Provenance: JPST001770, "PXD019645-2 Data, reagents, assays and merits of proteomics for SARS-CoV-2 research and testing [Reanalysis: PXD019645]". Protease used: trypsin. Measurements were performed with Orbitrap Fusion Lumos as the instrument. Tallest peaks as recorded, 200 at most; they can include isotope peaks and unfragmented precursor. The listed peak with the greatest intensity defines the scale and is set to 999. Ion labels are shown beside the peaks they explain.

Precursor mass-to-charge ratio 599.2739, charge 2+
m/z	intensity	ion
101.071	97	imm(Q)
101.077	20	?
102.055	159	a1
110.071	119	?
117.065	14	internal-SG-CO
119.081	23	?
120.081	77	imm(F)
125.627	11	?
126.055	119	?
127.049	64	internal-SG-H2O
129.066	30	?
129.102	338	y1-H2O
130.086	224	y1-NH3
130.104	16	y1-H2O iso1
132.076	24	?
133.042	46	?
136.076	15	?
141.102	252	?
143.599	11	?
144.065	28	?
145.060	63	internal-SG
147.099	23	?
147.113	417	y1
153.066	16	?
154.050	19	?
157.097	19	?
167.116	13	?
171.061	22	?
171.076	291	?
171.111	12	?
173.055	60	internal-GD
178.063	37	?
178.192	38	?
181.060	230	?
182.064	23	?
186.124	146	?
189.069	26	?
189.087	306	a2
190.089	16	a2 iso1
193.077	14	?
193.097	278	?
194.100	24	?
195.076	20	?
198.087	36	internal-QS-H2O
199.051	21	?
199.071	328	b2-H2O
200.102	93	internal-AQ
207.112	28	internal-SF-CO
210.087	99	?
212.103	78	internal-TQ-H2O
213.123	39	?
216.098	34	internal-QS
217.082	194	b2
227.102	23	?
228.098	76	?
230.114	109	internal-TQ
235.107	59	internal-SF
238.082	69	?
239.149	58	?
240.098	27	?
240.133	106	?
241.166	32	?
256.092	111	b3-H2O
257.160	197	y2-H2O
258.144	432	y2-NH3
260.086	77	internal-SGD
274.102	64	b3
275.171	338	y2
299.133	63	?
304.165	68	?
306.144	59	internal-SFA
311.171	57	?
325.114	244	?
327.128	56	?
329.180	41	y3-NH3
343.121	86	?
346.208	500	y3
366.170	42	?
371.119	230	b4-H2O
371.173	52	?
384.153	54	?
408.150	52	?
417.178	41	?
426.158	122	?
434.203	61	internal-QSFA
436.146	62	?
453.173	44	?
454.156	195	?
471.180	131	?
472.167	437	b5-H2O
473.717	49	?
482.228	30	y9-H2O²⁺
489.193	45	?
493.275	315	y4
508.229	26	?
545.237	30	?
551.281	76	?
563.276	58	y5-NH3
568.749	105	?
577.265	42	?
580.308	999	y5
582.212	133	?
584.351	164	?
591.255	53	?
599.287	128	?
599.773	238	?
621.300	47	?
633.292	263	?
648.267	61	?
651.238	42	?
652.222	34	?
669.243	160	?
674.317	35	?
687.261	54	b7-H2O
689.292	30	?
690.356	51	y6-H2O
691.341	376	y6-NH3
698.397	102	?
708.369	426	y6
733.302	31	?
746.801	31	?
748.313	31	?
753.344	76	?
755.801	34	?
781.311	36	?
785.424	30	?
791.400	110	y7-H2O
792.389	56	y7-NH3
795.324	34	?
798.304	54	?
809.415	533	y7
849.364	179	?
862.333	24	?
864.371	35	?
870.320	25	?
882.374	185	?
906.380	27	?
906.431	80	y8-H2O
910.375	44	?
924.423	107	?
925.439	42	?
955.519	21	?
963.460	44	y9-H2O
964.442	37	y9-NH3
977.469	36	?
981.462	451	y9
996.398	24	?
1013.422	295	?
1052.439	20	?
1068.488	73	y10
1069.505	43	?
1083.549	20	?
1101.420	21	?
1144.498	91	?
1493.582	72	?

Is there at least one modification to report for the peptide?
None to report.

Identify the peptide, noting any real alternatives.
ESGDTQSFAQK
Confidence: confident

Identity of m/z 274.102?
mz=274.102; ion=b3; description=the first 3 residues (ESG), charge 1+